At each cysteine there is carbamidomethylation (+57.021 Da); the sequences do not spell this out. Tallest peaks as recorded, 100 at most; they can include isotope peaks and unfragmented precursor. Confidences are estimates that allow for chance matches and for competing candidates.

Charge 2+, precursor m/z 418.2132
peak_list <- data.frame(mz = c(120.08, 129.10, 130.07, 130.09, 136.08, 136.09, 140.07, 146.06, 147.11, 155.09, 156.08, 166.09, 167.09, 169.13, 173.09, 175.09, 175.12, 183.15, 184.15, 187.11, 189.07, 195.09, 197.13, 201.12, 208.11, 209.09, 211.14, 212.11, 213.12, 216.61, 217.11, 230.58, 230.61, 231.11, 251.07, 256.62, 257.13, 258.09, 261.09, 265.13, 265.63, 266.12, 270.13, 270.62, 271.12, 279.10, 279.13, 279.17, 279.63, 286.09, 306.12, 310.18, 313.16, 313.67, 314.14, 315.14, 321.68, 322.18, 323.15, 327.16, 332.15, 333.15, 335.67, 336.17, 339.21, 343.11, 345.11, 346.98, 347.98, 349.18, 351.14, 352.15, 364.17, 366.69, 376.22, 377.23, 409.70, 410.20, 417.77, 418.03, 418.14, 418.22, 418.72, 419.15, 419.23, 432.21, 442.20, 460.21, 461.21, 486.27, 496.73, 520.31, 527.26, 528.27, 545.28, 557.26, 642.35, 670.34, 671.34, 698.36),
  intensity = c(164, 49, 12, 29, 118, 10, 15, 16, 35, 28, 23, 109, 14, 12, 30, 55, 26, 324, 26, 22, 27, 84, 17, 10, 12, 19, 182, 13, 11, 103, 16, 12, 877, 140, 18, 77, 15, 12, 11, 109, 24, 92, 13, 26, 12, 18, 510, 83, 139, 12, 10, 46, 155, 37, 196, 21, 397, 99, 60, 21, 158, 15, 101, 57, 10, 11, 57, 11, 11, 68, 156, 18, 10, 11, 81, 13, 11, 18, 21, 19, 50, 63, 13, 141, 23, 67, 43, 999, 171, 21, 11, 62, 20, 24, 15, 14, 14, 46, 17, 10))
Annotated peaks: 120.08: Imm-F, 166.09: y1, 167.09: a2, 183.15: internal PL-CO, 184.15: internal PL-CO M+1, 195.09: b2, 211.14: internal PL, 230.61: b4^2, 231.11: b4^2 M+1, 266.12: internal HQ, 270.13: b5-H2O^2, 270.62: b5-NH3^2, 279.13: b5^2, 279.17: y2, 279.63: b5^2 M+1, 314.14: b3-H2O, 315.14: b3-H2O M+1, 323.15: internal GHQ, 327.16: b6-NH3^2, 332.15: b3, 333.15: b3 M+1, 335.67: b6^2, 336.17: b6^2 M+1, 339.21: internal QPL, 376.22: y3, 377.23: y3 M+1, 409.70: precursor-NH3^2, 418.22: precursor^2, 418.72: precursor^2 M+1, 432.21: a4, 442.20: b4-H2O, 460.21: b4, 461.21: b4 M+1, 486.27: y4-H2O, 557.26: b5, 670.34: b6, 671.34: b6 M+1, 698.36: y6
Call: HGHQPLF (0.99)
PTMs: none
Calculated mass: 834.4137 Da
Mass error: -2.2 ppm
Cleavages seen: 6 of 6
From protein: DNA, SC038 (AO090038000016, Q2U3I9)
Position in protein: 295-301
Organism: Aspergillus oryzae
Observed mass: 834.412 Da
Order not shown by the fragments: none

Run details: Species in the dataset: Lathyrus oleraceus and Aspergillus oryzae RIB40. The study asks how spore inoculum size affects solid-state fermentation of whole yellow pea by Aspergillus oryzae, grown for 7 days. Aqueous extracts of colonized peas from different inoculum sizes were compared by secretome proteomics, alongside enzyme assays, colonization, biomass loss and sporulation. The sample: material: aqueous extract of colonized pea; time: 7 days; medium: whole yellow pea (solid-state fermentation). Digestion enzyme: trypsin. Tandem mass spectra were obtained on Orbitrap Exploris 480.